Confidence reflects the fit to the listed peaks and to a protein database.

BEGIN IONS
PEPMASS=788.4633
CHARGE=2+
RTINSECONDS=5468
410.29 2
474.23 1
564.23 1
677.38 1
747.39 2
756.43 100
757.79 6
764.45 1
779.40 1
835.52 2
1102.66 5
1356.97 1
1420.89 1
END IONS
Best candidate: [TMT6plex]-PM[Oxidation]PGIASLTSK[TMT6plex]
How sure: probable
Other possibilities: n/a
Precursor mass error: +0.8 ppm
Matched intensity: 11%
Protein's organism: Paratrimastix pyriformis
Observed mass: 1574.912 Da
Annotated peaks:
ion	m/z
y(9)	1102.66
y(6)	835.52
y(5)-17	747.39
y(3)	564.23
b(2)	474.23
y(4)	677.38
y(5)	764.45

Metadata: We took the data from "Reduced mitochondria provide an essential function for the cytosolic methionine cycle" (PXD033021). The sample under study is from Paratrimastix pyriformis. Recorded for this sample: material: cells; tmt channels: differential centrifugation subcellular fractions (LOPIT). Protein cleavage by trypsin. Run on Orbitrap Fusion, fragmented with CID. Fragments were measured at unit resolution, so match them within 0.5 m/z.